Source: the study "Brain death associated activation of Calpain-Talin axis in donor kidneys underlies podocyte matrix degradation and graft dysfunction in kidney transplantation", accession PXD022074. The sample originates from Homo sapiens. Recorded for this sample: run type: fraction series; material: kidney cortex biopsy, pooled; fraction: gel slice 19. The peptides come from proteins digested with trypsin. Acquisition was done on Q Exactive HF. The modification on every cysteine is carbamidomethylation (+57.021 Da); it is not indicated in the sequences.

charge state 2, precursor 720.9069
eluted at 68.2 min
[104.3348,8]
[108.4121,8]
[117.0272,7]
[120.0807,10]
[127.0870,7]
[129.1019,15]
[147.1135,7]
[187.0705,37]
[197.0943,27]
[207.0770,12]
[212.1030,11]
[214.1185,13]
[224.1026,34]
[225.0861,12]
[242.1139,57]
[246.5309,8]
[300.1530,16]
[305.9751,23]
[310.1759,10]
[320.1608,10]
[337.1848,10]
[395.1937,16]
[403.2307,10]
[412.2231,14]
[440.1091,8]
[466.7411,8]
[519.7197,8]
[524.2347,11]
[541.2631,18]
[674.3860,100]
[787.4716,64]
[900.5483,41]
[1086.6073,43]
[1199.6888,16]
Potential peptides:
1. [Delta:H(2)C(2)]-QSLGELIGTLNAAK | 0.70
Marked peaks:
127.0870,a1
129.1019,y1-18
147.1135,y1
187.0705,internal GE
214.1185,a2
224.1026,b2-18
225.0861,b2-17
242.1139,b2
337.1848,b3-18
395.1937,b4-17
403.2307,y4
412.2231,b4
524.2347,b5-17
541.2631,b5
674.3860,y7
787.4716,y8
900.5483,y9
1086.6073,y11
1199.6888,y12